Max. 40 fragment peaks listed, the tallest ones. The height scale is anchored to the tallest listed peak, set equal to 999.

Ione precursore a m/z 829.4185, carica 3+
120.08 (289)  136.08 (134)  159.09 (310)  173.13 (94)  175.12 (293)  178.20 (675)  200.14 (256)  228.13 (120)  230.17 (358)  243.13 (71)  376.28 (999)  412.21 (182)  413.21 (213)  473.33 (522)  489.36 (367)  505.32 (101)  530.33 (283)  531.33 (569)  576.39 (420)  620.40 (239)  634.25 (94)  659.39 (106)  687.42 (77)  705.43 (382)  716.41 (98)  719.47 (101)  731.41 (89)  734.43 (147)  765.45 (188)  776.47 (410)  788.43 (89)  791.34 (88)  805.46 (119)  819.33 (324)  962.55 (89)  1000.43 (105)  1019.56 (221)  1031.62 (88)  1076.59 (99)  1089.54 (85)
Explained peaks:
m/z 376.28: y_1
m/z 576.39: y_3
m/z 776.47: y_5
m/z 705.43: y_4
m/z 489.36: y_2
m/z 230.17: intact tag
m/z 159.09: immonium W
m/z 120.08: immonium F
m/z 200.14: a_2
m/z 136.08: immonium Y
m/z 228.13: b_2
m/z 1076.59: y_7
m/z 962.55: y_6
m/z 687.42: y_4-H2O
Suggested sequence: NITDFAEQYSIQNWAESIK(tmt) - confident
Mods: a TMT 6/10/11-plex tag on K19
Chemical formula: C109[13C]4H169N26[15N]O36
Mass error: +0.3 ppm
Bonds covered: 8 of 18
Protein: Apolipoprotein B-100 (Apob, E9Q414)
Protein's organism: Mus musculus
Measured neutral mass: 2485.234 Da
Residues whose order the peaks leave open: N1-I2, T3-Q12

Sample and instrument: The origin of the sample is Mus musculus. Digestion protease: trypsin. Measured on Orbitrap Fusion Lumos (HCD).